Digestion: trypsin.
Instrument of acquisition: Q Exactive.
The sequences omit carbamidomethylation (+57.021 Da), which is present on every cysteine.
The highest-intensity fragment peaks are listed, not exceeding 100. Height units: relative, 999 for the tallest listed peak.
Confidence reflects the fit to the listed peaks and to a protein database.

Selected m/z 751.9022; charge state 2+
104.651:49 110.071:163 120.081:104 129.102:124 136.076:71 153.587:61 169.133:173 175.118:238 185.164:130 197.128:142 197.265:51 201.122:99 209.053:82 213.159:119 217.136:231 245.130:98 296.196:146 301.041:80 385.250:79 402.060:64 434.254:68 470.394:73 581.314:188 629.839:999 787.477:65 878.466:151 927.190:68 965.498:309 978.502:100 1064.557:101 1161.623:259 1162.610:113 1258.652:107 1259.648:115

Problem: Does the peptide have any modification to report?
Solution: No, none.

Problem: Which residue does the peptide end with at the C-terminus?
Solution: Arginine [R].

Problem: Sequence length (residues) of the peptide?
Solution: 14 residues in total.

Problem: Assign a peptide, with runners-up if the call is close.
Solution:
* MIPPVSSFTSAPLR (very strong)

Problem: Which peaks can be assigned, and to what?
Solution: y1 at 175.118, y3 at 385.250, y8 at 878.466, y9 at 965.498, y10 at 1064.557, y11 at 1161.623, y11^2 at 581.314, y12 at 1258.652, y12^2 at 629.839, b2 at 245.130, a2 at 217.136, internal PV-CO at 169.133, internal PV at 197.128, F immonium at 120.081, y12 13C at 1259.648

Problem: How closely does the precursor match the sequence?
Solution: By calculation the m/z is 751.9054, which means an error of -4.3 ppm.